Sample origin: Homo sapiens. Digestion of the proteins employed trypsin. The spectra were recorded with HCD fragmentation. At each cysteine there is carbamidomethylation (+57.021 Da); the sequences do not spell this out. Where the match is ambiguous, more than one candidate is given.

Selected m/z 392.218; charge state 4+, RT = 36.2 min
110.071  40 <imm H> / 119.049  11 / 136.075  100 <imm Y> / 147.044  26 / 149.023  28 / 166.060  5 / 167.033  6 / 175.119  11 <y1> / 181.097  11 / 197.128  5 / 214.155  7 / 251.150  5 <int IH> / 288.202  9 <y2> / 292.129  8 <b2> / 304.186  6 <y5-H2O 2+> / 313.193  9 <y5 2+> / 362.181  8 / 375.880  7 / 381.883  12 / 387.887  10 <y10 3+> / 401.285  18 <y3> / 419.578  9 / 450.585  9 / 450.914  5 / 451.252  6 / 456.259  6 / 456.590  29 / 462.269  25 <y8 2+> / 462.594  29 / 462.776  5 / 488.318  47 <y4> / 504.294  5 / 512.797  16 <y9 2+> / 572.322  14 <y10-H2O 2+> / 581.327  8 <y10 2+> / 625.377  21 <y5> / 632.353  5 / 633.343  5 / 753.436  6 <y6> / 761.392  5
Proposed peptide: YQIHTGLQHSIIR
Reliability: near certain, 99%
PTMs: none | Monoisotopic mass: 1564.8474 Da | Matched intensity: 59% | Observed mass: 1564.843 Da | Residues whose order the peaks leave open: Y1-Q2, G6-L7